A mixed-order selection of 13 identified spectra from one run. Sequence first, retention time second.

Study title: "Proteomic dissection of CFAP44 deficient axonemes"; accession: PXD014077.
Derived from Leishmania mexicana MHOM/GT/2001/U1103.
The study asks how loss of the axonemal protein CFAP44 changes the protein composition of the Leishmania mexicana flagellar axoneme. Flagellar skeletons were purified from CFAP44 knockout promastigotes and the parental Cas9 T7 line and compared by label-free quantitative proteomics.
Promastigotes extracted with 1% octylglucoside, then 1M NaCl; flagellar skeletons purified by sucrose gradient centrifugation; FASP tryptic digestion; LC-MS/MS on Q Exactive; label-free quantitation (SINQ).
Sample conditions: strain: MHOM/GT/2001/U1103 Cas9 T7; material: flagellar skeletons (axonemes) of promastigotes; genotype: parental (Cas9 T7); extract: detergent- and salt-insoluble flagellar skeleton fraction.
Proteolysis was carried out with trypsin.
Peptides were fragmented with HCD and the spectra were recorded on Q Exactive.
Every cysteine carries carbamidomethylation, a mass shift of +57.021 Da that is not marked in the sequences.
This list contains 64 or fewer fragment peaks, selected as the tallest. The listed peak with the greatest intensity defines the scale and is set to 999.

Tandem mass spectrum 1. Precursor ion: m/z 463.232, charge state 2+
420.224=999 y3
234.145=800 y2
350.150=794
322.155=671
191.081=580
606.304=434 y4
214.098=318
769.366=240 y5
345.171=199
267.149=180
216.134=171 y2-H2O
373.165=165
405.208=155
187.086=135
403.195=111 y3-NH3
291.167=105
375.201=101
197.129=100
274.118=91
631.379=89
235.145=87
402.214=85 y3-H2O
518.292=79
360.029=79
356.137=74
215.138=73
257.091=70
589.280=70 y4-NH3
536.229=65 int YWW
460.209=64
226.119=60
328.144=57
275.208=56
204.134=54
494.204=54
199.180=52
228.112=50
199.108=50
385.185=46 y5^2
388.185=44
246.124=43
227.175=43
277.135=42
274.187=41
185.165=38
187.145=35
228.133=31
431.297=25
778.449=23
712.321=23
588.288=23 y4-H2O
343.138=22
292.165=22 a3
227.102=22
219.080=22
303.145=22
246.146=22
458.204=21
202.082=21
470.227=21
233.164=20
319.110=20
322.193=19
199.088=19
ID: GVYWWSK, confident
RT: 52.6 min

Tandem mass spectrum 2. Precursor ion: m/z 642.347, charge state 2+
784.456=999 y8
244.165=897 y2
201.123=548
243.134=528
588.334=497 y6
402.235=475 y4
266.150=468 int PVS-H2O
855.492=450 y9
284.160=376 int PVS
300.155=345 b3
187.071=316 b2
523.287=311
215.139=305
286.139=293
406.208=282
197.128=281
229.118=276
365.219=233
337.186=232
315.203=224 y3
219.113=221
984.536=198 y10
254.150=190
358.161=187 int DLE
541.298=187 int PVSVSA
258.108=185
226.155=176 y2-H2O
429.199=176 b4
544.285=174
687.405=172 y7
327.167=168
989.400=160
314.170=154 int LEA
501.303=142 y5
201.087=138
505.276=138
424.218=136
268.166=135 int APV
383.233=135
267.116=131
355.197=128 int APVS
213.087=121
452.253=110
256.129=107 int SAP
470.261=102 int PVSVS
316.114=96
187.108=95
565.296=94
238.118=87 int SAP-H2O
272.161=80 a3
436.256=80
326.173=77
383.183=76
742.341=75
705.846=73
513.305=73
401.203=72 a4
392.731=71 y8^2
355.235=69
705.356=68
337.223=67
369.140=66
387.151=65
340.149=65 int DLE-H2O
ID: ADLEAPVSVSAPK, confident
RT: 39.4 min

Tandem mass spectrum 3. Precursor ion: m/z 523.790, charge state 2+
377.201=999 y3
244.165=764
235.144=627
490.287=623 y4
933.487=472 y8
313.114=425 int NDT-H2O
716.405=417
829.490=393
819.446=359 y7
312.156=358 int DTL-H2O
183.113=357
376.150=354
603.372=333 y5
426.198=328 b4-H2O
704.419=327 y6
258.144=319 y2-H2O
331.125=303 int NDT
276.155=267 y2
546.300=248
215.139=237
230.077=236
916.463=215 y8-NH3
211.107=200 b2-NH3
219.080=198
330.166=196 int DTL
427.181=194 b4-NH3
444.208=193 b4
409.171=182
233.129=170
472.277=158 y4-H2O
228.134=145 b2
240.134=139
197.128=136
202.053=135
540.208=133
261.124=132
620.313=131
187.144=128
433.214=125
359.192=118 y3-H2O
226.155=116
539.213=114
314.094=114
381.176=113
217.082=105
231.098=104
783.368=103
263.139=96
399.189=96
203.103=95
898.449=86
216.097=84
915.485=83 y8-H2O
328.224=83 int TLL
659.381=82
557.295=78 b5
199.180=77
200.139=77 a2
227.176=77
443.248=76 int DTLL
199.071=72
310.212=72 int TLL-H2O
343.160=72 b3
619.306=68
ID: INDTLLTEK, confident
RT: 35.2 min

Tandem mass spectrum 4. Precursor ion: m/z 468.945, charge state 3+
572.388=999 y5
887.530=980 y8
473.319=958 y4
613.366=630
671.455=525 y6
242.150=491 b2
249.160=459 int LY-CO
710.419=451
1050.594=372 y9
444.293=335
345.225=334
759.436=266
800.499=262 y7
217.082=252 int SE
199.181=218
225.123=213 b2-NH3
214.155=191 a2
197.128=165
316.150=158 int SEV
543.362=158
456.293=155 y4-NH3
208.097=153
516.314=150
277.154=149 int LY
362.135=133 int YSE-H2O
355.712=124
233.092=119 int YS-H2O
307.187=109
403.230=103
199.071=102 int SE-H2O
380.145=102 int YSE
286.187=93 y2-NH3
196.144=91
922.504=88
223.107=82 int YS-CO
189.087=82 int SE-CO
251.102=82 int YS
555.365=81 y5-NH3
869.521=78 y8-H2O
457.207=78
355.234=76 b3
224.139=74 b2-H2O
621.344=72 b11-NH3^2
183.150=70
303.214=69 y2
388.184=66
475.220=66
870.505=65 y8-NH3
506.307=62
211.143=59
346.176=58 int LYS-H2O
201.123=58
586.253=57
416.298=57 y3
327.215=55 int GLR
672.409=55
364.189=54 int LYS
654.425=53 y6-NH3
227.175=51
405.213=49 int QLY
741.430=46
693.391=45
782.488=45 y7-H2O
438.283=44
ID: LQLYSEVVGLRK, confident
RT: 49.1 min

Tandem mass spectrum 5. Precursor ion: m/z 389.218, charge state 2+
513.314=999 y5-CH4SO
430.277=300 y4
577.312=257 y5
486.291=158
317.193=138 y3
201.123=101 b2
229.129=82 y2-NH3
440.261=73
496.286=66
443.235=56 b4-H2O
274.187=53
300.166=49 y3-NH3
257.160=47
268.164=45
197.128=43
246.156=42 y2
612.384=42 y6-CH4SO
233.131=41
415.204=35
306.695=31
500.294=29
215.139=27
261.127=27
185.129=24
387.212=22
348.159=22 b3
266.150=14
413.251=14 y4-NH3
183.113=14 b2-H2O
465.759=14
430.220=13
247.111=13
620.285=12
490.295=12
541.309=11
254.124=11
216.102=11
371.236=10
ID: TVM[Oxidation]LAAR, confident
RT: 22.0 min

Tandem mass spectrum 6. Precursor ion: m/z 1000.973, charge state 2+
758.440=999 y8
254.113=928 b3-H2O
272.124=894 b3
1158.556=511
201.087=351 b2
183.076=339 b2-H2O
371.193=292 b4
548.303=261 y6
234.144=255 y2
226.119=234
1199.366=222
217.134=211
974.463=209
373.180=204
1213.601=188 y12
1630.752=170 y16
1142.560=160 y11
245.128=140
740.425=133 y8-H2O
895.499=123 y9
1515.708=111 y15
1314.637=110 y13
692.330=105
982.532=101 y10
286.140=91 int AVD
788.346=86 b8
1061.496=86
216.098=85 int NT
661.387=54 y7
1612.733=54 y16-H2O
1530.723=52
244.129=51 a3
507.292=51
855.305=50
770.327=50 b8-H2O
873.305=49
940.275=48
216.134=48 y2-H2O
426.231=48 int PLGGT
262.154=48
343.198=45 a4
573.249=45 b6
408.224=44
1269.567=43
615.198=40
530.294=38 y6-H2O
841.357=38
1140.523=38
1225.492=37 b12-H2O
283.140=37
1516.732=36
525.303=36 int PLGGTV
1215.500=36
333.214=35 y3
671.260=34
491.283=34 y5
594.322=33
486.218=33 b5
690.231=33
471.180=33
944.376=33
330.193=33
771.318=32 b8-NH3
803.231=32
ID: [Acetyl]-ASAVDSNTACSHPLGGTVSK, confident
RT: 32.8 min

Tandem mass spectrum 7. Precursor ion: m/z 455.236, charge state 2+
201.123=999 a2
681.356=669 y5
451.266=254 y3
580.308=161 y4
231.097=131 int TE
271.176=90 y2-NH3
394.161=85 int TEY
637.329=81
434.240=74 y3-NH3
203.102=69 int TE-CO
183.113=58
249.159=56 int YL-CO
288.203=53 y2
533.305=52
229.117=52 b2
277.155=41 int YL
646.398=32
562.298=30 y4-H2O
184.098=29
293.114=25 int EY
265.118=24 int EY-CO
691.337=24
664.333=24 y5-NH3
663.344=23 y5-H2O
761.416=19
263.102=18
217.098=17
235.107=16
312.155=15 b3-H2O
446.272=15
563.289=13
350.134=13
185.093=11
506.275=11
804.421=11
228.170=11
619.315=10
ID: DITEYLR, confident
RT: 49.0 min

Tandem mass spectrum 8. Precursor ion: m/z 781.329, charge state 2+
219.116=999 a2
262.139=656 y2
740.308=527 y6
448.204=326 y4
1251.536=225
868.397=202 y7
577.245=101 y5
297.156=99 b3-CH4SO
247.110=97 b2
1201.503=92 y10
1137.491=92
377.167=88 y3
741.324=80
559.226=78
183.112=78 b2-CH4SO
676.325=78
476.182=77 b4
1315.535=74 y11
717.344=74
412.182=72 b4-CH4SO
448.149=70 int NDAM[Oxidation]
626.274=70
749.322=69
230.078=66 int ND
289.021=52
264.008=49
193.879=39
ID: M[Oxidation]VNDAM[Oxidation]KYEADDK, confident
RT: 17.1 min

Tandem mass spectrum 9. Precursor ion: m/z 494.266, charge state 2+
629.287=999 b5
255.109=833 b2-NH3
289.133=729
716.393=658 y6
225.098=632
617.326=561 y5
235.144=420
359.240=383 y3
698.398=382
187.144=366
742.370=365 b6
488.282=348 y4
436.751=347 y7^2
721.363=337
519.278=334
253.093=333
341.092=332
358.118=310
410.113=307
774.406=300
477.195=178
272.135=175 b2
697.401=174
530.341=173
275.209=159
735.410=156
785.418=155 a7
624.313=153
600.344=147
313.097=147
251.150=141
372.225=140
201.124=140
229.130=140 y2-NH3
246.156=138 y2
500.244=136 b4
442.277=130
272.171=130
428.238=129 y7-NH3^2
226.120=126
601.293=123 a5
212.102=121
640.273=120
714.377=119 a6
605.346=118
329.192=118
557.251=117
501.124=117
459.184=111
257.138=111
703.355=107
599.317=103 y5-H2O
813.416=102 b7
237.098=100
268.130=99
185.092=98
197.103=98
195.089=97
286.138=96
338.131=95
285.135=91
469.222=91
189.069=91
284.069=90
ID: DRVEEIAR, confident
RT: 19.3 min

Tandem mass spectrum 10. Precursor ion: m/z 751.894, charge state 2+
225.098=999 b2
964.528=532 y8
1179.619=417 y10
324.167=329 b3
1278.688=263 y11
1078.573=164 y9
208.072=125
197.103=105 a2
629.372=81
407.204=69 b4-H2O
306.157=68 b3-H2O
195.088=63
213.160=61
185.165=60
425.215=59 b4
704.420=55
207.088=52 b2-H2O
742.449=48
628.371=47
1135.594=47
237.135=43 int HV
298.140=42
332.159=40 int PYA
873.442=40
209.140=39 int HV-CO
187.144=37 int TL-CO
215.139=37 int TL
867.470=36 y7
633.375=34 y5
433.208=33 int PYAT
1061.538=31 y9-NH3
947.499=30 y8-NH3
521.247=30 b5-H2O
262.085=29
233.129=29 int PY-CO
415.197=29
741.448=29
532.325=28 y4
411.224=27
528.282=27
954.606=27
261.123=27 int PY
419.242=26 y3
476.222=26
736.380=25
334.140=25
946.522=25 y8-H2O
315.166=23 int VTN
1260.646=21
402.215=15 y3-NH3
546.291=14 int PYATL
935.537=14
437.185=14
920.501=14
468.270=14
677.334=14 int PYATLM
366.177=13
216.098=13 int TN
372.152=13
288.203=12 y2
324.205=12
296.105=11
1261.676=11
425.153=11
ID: SHVTNPYATLMLR, confident
RT: 49.2 min

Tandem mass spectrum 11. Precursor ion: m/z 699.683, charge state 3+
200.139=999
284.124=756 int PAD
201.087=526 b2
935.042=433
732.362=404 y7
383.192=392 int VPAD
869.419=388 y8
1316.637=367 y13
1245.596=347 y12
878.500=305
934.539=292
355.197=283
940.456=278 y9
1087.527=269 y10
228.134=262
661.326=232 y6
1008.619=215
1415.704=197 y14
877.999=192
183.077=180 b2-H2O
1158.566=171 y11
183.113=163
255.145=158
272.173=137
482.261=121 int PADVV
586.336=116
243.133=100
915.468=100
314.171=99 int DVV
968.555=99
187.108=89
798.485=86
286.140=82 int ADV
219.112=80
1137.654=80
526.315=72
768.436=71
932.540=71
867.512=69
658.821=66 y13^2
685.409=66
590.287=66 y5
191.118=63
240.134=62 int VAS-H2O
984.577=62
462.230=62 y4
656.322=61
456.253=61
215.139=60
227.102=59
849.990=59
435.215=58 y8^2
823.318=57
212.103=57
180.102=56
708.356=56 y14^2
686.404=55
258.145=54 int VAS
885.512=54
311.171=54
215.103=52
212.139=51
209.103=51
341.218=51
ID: EAVPADVVASAFAHAAQASER, confident
RT: 66.7 min

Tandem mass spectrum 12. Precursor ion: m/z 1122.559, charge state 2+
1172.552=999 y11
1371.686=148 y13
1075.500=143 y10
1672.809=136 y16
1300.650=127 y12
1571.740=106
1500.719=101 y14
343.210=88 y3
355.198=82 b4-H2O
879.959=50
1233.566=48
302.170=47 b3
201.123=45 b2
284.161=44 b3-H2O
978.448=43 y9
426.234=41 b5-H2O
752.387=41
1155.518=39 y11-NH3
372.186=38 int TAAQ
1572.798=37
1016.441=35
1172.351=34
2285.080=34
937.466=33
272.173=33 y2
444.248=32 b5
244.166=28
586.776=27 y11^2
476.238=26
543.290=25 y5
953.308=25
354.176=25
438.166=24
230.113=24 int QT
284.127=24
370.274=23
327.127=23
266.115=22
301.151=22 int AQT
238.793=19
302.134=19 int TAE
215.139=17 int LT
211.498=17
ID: SLTAAQTAEAKPPGCFAAEAPR, confident
RT: 39.1 min

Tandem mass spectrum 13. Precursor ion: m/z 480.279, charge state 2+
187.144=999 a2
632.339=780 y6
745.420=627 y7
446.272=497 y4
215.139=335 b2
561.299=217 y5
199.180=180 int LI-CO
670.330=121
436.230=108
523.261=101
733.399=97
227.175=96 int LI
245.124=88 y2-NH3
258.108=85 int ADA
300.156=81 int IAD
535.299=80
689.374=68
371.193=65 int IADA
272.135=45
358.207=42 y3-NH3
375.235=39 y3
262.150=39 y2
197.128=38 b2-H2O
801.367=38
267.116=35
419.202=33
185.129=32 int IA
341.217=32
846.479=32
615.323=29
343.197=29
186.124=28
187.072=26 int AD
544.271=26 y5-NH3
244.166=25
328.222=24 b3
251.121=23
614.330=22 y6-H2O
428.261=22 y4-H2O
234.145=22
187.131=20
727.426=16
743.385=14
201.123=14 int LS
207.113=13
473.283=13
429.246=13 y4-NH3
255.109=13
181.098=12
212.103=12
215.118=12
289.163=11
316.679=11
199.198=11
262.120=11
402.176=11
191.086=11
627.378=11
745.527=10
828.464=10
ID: TLIADALSR, confident
RT: 46.6 min